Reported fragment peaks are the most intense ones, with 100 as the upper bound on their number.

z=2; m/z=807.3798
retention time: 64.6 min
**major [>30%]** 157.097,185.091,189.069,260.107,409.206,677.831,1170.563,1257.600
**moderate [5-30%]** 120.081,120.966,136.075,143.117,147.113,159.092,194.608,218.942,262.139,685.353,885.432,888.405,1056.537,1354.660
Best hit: MGAPSN[Deamidated]GLAEYLFDK
Estimated probability: 70%
Measured neutral mass: 1612.745 Da
Peak labels:
y1	147.113
y2	262.139
y3	409.206
y5	685.353
y7	885.432
y10	1170.563
y11	1257.600
y12	1354.660
y12(2+)	677.831
b2	189.069
b3	260.107
internal-PS-CO	157.097
internal-PS	185.091
Imm-F	120.081
Imm-Y	136.075

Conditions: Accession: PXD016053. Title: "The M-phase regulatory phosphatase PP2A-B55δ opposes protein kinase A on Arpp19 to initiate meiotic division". The specimen is from Xenopus laevis. Protease used: trypsin. The spectra were recorded on Q Exactive Plus.